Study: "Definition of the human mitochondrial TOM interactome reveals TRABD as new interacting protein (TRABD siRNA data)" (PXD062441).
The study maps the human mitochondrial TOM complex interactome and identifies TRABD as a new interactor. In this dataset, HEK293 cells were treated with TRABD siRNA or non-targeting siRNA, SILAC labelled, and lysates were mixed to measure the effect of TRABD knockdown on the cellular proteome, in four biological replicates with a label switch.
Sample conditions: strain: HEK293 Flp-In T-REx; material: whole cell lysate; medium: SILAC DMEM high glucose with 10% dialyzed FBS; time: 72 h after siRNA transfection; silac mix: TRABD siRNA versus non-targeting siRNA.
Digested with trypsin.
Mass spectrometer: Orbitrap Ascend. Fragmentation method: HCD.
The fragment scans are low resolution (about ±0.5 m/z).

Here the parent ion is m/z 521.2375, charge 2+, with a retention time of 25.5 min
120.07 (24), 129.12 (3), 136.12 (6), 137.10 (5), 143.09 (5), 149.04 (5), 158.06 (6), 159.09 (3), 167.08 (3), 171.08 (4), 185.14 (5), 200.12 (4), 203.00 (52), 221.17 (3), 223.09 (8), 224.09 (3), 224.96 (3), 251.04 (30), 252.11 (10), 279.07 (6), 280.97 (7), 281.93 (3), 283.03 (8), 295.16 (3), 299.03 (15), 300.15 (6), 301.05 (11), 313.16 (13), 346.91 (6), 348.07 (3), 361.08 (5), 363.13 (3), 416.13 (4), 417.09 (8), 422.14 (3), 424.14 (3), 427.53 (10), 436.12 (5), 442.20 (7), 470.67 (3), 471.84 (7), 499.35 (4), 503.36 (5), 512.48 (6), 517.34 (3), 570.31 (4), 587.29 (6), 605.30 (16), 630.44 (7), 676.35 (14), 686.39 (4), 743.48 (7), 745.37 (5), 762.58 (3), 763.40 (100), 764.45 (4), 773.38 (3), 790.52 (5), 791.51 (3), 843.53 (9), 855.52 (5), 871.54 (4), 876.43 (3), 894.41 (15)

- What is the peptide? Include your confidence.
  FMSAYEQR[Label:13C(6)15N(4)] (99%)

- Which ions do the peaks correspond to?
  y1 +R[Label:13C(6)15N(4)]: 185.14
y2 +Q: 313.16
y3 +E: 442.20
y4 +Y: 605.30
y5 +A: 676.35
y6 +S: 763.40
y7 +M: 894.41
b2 +FM: 279.07
y1-H2O: 167.08
y2-H2O: 295.16
y4-H2O: 587.29
y6-H2O: 745.37
y7-H2O: 876.43
a2: 251.04
Y immonium: 136.12
y6 M+1: 764.45

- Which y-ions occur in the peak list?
  y1, y2, y3, y4, y5, y6 and y7.